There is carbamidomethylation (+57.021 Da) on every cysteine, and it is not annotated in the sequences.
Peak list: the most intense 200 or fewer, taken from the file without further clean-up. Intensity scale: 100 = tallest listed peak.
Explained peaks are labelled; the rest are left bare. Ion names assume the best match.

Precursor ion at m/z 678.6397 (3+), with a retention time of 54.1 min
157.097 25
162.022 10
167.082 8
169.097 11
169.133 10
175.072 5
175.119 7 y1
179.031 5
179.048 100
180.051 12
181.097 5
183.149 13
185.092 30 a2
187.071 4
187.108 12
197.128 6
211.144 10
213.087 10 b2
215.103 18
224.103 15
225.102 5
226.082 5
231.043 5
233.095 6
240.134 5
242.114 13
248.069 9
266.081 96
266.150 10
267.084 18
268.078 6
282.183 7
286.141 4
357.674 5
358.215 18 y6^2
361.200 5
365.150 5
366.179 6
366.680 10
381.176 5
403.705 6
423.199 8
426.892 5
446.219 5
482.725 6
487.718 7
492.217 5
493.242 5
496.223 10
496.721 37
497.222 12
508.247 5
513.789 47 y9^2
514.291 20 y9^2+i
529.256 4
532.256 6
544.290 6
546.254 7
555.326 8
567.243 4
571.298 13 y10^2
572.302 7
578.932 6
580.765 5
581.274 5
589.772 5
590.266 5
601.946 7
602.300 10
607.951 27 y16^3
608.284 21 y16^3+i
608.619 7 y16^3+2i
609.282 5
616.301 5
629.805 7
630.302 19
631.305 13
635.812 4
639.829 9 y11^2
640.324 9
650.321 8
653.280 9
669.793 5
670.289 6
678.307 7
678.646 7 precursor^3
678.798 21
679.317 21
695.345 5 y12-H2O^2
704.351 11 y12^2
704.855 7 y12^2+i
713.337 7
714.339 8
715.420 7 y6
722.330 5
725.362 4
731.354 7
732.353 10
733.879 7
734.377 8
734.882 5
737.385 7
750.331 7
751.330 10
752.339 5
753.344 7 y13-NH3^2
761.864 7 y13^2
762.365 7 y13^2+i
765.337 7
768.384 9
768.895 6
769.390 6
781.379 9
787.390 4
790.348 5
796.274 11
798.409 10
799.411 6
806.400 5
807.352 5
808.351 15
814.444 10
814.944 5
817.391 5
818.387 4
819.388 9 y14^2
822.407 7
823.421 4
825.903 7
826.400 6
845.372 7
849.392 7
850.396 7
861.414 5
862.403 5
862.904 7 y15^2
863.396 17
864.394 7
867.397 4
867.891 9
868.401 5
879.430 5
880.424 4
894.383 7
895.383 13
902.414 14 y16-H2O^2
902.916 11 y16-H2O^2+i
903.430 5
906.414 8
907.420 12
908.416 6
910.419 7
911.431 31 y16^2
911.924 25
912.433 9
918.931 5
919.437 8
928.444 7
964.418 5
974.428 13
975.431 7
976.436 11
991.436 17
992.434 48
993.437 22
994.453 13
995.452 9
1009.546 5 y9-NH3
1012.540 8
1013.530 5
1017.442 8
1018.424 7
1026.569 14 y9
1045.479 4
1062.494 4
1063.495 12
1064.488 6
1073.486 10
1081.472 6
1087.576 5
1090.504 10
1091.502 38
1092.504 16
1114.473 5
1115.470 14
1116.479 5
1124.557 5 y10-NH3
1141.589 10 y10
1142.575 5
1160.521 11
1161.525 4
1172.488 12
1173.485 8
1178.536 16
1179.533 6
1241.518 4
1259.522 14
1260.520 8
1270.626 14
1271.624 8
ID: PDPSDDEHDPVDSISRPR, probability 0.99
Mods: none
Intensity explained: 18%
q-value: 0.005
Taxon: Mus musculus
Observed mass: 2032.897 Da
Cleavage: one end was not made by the enzyme
Residues whose order the peaks leave open: P1-D2, P10-D12, S13-P17

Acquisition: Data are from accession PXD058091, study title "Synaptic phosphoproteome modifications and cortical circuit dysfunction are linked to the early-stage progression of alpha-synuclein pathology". Species sampled: Mus musculus. Experimental condition: strain: C57; material: sensorimotor cortex homogenate; treatment: monomeric alpha-synuclein (control); time: 3 months post-injection; extract: phosphopeptide enrichment (PolyMAC). Enzymatic digestion was performed using trypsin. Acquisition details: instrument Orbitrap Fusion Lumos, fragmentation HCD.